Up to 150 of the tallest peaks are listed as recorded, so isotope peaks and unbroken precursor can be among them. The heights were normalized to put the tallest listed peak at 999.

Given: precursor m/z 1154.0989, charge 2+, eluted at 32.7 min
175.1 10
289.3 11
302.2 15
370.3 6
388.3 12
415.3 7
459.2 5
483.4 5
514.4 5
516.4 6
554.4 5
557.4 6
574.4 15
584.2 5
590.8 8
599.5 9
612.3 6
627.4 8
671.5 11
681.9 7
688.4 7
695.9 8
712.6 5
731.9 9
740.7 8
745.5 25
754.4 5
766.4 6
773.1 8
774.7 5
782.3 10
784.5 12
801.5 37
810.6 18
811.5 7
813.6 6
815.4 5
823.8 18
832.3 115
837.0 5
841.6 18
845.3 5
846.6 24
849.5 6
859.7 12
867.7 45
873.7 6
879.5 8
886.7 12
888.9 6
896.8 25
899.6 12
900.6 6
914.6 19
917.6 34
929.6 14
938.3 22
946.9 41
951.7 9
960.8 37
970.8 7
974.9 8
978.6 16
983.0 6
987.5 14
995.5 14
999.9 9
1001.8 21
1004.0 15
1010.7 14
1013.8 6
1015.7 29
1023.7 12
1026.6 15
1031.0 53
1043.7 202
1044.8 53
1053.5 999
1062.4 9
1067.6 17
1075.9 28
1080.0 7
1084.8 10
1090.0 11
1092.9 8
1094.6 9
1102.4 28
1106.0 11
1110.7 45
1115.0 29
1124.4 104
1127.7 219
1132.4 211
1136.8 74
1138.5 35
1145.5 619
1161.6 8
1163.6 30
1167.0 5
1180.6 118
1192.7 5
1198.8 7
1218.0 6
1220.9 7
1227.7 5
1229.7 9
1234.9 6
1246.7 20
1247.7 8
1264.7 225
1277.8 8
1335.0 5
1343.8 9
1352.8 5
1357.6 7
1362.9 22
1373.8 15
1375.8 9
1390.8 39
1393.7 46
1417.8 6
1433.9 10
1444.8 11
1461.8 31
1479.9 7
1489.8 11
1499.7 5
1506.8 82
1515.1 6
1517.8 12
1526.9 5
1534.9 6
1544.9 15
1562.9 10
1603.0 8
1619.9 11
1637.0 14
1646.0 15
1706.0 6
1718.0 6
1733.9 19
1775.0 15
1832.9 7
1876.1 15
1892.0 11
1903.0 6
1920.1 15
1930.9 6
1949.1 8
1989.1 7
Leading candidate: SDVLTERLEHPIATGNWVGGR
Confidence in the match: 0.99
PTMs: none
Calculated monoisotopic mass: 2306.1767 Da
Error: +2.8 ppm
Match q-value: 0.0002
Residues the ladder does not order: S1-D2, V3-T5, P11-I12, G15-N16, W17-R21
What each peak is:
mz,ion
745.5,y7
801.5,b7
832.3,y15^2
846.6,y8
867.7,b16^2
896.8,y16^2
917.6,y9
1015.7,a9
1043.7,b9
1044.8,b9 13C
1053.5,y19^2
1127.7,y11
1145.5,prec-H2O^2
1163.6,b10-NH3
1180.6,b10
1246.7,y12-H2O
1264.7,y12
1362.9,a12
1390.8,b12
1393.7,y13
1461.8,b13
1506.8,y14

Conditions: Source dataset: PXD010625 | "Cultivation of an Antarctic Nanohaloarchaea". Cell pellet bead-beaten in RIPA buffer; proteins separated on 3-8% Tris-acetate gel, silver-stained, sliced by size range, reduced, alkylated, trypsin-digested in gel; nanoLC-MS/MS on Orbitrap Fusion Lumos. Sample details: run type: fraction series; organism: Candidatus Nanohaloarchaeum antarcticus with Halorubrum lacusprofundi (enrichment co-culture); material: cells (whole cell protein extract); extract: SDS-PAGE gel slice, in-gel trypsin digest; fraction: gel slice 52-95 kDa. The proteins had been digested by trypsin. Data were collected on Orbitrap Fusion Lumos. The fragment scans are low resolution (about ±0.5 m/z).